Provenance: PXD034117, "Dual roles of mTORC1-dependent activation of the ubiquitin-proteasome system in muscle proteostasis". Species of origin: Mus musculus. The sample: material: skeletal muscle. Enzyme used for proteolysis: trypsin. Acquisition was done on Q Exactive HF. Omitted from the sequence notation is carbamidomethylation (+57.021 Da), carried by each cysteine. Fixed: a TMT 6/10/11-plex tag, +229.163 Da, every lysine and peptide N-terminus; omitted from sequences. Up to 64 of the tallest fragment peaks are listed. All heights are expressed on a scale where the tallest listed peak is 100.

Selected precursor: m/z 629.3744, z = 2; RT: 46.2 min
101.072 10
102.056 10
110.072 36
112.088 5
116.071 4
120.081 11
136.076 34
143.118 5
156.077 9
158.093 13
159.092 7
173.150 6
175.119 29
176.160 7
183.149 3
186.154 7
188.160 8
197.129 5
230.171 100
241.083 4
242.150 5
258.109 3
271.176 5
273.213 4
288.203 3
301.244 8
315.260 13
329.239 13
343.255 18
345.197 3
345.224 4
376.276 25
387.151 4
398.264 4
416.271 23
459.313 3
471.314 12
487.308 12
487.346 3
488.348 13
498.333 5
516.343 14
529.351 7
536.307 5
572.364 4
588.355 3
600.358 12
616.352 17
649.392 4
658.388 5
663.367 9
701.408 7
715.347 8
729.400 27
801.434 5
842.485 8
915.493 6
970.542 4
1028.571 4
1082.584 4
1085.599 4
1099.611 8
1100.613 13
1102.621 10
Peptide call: LQEEIQLR (prob. 99%)
Calculated mass: 1256.7291 Da
Bond coverage: 7 of 7
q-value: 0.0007
Ions assigned: Q immonium 101.072, E immonium 102.056, R-NH3 immonium 112.088, y1-NH3 158.093, y1 175.119, intact tag 230.171, y2-NH3 271.176, y2 288.203, a1 315.260, b1 343.255, QEE internal 387.151, b2 471.314, y4 529.351, a3 572.364, b3 600.358, y5 658.388, a4 701.408, b4 729.400, b5 842.485, y7 915.493, b6 970.542